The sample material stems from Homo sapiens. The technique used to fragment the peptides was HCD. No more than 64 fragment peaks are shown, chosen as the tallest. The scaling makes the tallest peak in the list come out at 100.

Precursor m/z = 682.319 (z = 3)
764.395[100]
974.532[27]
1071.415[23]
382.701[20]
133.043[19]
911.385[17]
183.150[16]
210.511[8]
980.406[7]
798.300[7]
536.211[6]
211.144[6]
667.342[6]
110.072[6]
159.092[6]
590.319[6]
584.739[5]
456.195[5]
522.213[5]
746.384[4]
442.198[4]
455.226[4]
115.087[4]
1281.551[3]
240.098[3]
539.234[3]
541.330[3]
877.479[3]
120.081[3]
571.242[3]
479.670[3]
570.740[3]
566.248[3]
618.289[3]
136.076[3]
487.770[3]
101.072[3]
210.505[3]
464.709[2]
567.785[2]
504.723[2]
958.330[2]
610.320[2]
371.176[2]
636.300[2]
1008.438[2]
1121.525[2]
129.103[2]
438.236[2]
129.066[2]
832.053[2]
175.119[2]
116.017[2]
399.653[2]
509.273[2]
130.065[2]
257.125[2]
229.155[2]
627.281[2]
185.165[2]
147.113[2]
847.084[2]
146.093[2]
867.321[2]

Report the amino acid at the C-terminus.
K (lysine).

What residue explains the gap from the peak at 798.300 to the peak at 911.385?
They sit 113.085 apart, and that matches leucine or isoleucine (L/I) (residue mass 113.084).

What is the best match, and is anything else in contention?
WGHQC[+57.0215]ELC[+57.0215]PLPGTAQYK
Chance of being right: 99%

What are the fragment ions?
ion	m/z
immonium Q	101.072
immonium H	110.072
y(1)-H2O+	129.103
immonium C(cam)	133.043
immonium Y	136.076
y(1)+	147.113
immonium W	159.092
int. PL-CO	183.150
int. PL	211.144
int. LC[+57.0215]P	371.176
y(7)++	382.701
b(6)++	399.653
y(3)+	438.236
int. PGTAQ	455.226
b(7)++	456.195
y(9)++	487.770
y(4)+	509.273
b(8)++	536.211
y(10)++	567.785
b(9)++	584.739
y(5)+	610.320
int. PGTAQY	618.289
y(6)+	667.342
y(7)-H2O+	746.384
y(7)+	764.395
b(6)+	798.300
y(8)+	877.479
b(7)+	911.385
y(9)+	974.532
b(8)+	1071.415
b(10)+	1281.551

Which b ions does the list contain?
b6, b7, b8, b9 and b10.

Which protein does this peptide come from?
Fibrillin-2 (FBN2, P35556), residues 2418 to 2434.